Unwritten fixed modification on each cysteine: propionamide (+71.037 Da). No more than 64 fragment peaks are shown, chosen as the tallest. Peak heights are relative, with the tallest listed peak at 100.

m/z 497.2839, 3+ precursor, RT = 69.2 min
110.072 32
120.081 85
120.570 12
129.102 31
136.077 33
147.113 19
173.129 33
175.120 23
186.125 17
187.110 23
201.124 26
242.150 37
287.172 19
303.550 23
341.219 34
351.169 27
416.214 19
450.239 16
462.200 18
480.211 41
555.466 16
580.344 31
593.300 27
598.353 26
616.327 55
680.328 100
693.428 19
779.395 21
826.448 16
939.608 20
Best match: IQVLGSLVSLEM[+15.9949]GK [high, 90%]
Modifications: oxidation on M12
Formula: C65H116N16O21S
Calculated monoisotopic mass: 1488.8222 Da
Matched intensity: 69%
From protein: Alpha-aminoadipic semialdehyde dehydrogenase (ALDH7A1, Q2KJC9)
Protein positions: 125-138
Precursor neutral mass: 1488.830 Da
Matched peaks: 147.113: y1+; 351.169: y3+; 480.211: y4+; 593.300: y5+; 680.328: y6+; 779.395: y7+; 242.150: b2+; 341.219: b3+; 598.353: b6+; 129.102: y1-H2O+; 186.125: y2-H2O+; 187.110: y2-NH3+; 287.172: y3-CH4SO+; 416.214: y4-CH4SO+; 462.200: y4-H2O+; 616.327: y12-NH3++; 580.344: b6-H2O+; 693.428: b7-H2O+; 173.129: internal SL-CO; 201.124: internal SL

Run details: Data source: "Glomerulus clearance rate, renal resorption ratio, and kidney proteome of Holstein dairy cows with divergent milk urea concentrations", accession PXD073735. Origin (species): Bos taurus. Sample conditions: strain: German Holstein; material: kidney cortex and medulla; medium: total mixed ration, 15% crude protein. The proteins underwent trypsin digestion. The measurements were made on Q Exactive HF.